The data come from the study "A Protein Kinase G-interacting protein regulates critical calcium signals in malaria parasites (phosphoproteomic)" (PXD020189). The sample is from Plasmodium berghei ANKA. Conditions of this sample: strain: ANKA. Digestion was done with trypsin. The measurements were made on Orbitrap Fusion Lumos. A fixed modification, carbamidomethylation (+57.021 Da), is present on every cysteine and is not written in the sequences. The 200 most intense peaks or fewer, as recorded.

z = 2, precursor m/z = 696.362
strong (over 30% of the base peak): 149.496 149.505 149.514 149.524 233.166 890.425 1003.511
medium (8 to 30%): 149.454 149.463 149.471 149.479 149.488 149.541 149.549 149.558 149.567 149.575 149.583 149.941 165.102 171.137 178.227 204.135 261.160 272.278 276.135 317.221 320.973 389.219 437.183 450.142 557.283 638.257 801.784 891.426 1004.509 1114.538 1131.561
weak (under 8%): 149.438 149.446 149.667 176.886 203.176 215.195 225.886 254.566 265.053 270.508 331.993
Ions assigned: 204.135 -> y2 | 233.166 -> a2 | 261.160 -> b2 | 317.221 -> y3 | 389.219 -> b3 | 557.283 -> y10-H2O++ | 890.425 -> y8 | 891.426 -> y8 isotope | 1003.511 -> y9 | 1004.509 -> y9 isotope | 1114.538 -> y10-NH3 | 1131.561 -> y10
Likeliest peptide: IFQINENSEIGK (confidence 0.90)
Cleavages seen: 5 of 11
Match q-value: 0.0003
Species: Plasmodium berghei
Observed mass: 1390.709 Da
Residues the ladder does not order: I1-F2, N5-E9, G11-K12